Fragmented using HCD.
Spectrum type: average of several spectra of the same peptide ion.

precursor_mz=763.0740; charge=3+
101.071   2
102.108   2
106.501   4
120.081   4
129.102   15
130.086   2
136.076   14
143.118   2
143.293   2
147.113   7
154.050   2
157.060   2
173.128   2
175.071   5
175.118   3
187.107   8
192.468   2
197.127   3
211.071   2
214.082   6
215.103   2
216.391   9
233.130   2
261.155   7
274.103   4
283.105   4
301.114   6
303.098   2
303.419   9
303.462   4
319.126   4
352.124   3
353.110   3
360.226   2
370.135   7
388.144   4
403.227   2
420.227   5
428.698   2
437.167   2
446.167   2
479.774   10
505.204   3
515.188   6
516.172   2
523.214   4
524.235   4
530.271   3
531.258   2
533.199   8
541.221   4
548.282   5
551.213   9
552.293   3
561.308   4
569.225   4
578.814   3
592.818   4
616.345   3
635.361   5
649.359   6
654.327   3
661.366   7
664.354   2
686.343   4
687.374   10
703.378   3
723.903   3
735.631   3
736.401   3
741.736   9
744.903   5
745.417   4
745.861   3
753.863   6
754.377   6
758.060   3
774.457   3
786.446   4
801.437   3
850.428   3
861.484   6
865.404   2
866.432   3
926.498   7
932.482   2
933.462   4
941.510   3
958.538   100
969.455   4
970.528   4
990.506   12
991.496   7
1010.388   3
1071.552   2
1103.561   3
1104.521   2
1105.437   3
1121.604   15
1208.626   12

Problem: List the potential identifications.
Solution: DVTDRVKAGELIGM[+15.9949]VAQQVGGK
Match confidence: 99%

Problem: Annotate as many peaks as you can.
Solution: y1 at 147.113 | y3 at 261.155 | y4 at 360.226 | y6 at 616.345 | y7 at 687.374 | y8 at 786.446 | y9 at 933.462 | y10 at 990.506 | y11 at 1103.561 | y11(2+) at 552.293 | y16(2+) at 801.437 | b2 at 215.103 | b6 at 686.343 | b10 at 1071.552 | b11(2+) at 592.818 | b12(2+) at 649.359 | y1-H2O at 129.102 | y1-NH3 at 130.086 | y10-CH4SO at 926.498 | y13-H2O(2+) at 664.354 | a2 at 187.107 | prec-CH4SO(3+) at 741.736 | immonium Q at 101.071 | y10+i at 991.496

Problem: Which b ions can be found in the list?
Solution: b2, b6, b10, b11 and b12.

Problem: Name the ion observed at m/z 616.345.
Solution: mz=616.345; ion=y6; description=the last 6 residues (QQVGGK), charge 1+

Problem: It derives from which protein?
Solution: Alanine--tRNA ligase (alaS, P00957), residues 821 to 842.